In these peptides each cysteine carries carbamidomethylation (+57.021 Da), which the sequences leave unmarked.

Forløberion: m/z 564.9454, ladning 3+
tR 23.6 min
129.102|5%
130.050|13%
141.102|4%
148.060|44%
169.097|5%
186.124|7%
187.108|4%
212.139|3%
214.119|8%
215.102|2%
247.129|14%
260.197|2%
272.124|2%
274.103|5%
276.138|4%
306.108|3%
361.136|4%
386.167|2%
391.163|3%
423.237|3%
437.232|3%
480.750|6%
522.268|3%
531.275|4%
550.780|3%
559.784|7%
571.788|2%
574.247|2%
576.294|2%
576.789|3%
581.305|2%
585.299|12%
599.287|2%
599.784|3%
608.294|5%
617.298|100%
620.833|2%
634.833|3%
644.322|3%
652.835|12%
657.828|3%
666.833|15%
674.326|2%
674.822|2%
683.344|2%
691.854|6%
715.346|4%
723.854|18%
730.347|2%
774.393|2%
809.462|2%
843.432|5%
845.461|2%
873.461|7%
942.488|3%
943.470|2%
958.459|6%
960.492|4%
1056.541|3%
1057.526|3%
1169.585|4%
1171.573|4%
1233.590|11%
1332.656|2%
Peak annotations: y1+ = 148.060; y2+ = 247.129; b2+ = 276.138; b3+ = 391.163; b6+ = 774.393; b7+ = 873.461; b7++ = 437.232; b8+ = 960.492; b8++ = 480.750; b9++ = 531.275; b10++ = 559.784; b11+ = 1233.590; b11++ = 617.298; b12+ = 1332.656; b12++ = 666.833; b13++ = 723.854; y1-H2O+ = 130.050; y11-H2O+ = 1171.573; b2-CH4SO+ = 212.139; b7-CH4SO+ = 809.462; b8-H2O+ = 942.488; b8-NH3+ = 943.470; b9-H2O++ = 522.268; b10-H2O++ = 550.780; b11-CH4SO+ = 1169.585; b11-H2O++ = 608.294; b12-H2O++ = 657.828; b13-NH3++ = 715.346; a7+ = 845.461; internal-VS-H2O = 169.097; internal-NV-CO = 186.124; internal-VS = 187.108; internal-NV = 214.119; internal-DV = 215.102; internal-GDV = 272.124; internal-TGD = 274.103; internal-STGD = 361.136; internal-GDVN = 386.167
Proposed sequence: M[+15.9949]KDLRNVSTGDVNVE [firm, 99%]
Chemical formula: C68H117N21O27S
Calculated mass: 1691.8148 Da
Precursor mass error: -0.3 ppm
Backbone bonds with an ion: 11 of 14
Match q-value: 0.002
Protein: Keratin, type I cytoskeletal 10 (KRT10, P13645)
Taxon: Homo sapiens
Precursor neutral mass: 1691.814 Da
Order not fixed by the main ion series: M1-K2, L4-N6

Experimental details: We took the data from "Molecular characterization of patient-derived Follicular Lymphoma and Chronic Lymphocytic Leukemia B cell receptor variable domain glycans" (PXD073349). organism=Homo sapiens. The study characterises N-glycans occupying variable domain glycosylation sites of B cell receptors from patient-derived follicular lymphoma tumours, with chronic lymphocytic leukemia B cell clones as comparators. Immunoglobulins (IgG and IgM BCRs) were separated on gels and bands were digested and analysed by glycopeptide LC-MS; molecular dynamics relates glycan processing to site accessibility. Gel bands reduced (DTT), alkylated (iodoacetamide), in-gel trypsin digestion, optionally followed by endo Glu-C; C18 nanoHPLC (50 cm) coupled to Orbitrap Exploris 480, DDA Top20 HCD with HexNAc oxonium (204.087) triggered stepped-energy MS2. Conditions of this sample: material: B cell receptor immunoglobulin (gel band); isotype: IgM. The enzyme used for digestion was Glu-C. For these measurements the instrument was Orbitrap Exploris 480.